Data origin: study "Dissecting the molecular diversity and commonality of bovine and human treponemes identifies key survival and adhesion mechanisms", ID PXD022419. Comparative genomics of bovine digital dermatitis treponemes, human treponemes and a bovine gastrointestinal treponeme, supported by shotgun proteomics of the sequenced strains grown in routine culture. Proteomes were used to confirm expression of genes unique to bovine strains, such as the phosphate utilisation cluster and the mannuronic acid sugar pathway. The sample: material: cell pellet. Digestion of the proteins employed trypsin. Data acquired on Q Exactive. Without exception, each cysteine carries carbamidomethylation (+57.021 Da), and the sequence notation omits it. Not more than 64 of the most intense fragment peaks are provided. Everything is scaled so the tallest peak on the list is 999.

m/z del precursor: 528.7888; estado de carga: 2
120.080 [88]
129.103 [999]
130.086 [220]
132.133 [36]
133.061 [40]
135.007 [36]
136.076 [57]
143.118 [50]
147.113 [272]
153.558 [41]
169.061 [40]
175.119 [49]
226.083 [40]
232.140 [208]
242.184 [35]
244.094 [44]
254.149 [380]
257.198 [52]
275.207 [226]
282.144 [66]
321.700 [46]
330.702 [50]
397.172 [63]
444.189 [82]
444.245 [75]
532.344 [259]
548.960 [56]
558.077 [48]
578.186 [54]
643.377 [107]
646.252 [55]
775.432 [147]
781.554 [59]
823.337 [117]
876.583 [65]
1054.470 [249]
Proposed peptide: [Gln->pyro-Glu]-QGIDQSGLKK
Match probability: 99%
Theoretical neutral mass: 1055.5611 Da
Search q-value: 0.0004
Protein match: Glutamyl-tRNA(Gln) amidotransferase subunit C (gatC, A0A0B7GSW9)
Precursor neutral mass: 1055.563 Da
Stretches of unproven order: Q1-G2, S6-L8
Labelled peaks: y1-18 (129.103), a3 (254.149), y1 (147.113), y5 (532.344), y2 (275.207), y1-17 (130.086), y7 (775.432), y6-17 (643.377), b3 (282.144), b4 (397.172), y2-18 (257.198), y6^2 (330.702), y6-18^2 (321.700), internal DQ (244.094), b2 (169.061), internal LK (242.184)